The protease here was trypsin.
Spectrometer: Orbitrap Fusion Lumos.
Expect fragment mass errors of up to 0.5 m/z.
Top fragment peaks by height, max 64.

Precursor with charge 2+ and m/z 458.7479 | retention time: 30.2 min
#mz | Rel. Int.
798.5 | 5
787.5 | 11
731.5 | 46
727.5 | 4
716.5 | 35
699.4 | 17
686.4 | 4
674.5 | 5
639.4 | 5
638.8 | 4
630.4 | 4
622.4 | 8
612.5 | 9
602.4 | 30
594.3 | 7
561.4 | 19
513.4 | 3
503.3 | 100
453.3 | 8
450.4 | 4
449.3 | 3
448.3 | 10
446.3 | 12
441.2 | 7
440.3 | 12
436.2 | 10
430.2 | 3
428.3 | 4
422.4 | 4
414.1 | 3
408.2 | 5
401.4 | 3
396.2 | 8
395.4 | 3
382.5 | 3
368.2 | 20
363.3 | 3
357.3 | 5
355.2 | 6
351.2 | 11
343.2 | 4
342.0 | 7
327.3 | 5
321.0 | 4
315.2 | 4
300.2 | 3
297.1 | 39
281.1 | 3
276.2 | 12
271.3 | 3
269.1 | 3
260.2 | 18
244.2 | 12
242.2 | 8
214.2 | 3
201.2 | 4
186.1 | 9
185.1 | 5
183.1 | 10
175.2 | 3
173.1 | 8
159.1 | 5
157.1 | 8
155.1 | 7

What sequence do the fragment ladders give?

Taking the precursor at m/z 458.7479 with its charge of 2+, we get a neutral mass of 915.481 Da.

y series, reading in from the C-terminus, initial value water plus a proton (19.018):
y2 260.2: +241.2 = a gap, perhaps K/Q + L/I
y3 446.3: +186.1 = W
y4 503.3: +57.0 = G
y5 602.4: +99.1 = V
y6 716.5: +114.1 = N
y7 787.5: +71.0 = A
Step from the last y ion to MH+: 129.0 = E

b series, N-terminal end first, starting from the mass of a proton (1.007):
b2 201.2: +200.2 = a gap, perhaps A + E, or L/I + S, or T + V
b3 315.2: +114.0 = N
b4 414.1: +98.9 = V

Partial sequence: EANVGW(241.2 Da).

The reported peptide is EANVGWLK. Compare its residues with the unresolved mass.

LK accounts for the 241.2 gap (calc. 241.179).
The whole peptide comes to 915.481 Da, against 915.481 measured.

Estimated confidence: 99%
What each peak is:
260.2	y2
446.3	y3
503.3	y4
602.4	y5
716.5	y6
787.5	y7
201.2	b2
315.2	b3
414.1	b4
242.2	y2-H2O
428.3	y3-H2O
699.4	y6-NH3
183.1	b2-H2O
297.1	b3-H2O
396.2	b4-H2O
453.3	b5-H2O
639.4	b6-H2O
173.1	a2
159.1	immonium W